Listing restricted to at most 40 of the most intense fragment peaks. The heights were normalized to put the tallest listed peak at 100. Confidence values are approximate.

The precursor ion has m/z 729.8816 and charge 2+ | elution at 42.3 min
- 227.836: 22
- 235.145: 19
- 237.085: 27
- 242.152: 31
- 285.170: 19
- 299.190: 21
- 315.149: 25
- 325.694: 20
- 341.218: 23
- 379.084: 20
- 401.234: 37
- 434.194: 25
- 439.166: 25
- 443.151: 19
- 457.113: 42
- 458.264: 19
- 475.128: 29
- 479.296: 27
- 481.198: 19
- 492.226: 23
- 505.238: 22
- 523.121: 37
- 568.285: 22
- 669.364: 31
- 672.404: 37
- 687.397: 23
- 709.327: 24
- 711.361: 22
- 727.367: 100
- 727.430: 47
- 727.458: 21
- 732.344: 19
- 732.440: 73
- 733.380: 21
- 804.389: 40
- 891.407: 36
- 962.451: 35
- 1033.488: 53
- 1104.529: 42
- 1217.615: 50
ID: QILAAASGALESN(deam)GR
Reliability: good, 90%
Runners-up: nothing close
Theoretical neutral mass: 1457.7474 Da
Precursor error: +0.8 ppm
Taxon: Arabidopsis thaliana
Precursor neutral mass: 1457.749 Da
Residues whose order the peaks leave open: Q1-I2, G8-E11, S12-R15
Marked peaks: 1033.488 = y11, 1217.615 = y13, 1104.529 = y12, 804.389 = y8, 891.407 = y9, 962.451 = y10, 242.152 = b2, 479.296 = b5-H2O, 434.194 = y4

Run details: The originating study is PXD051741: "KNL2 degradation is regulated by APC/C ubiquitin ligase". Derived from Arabidopsis thaliana. Recorded for this sample: extract: IgG bead affinity purification, in-gel tryptic digest. The digesting enzyme was trypsin. The experiment used maXis as its mass spectrometer.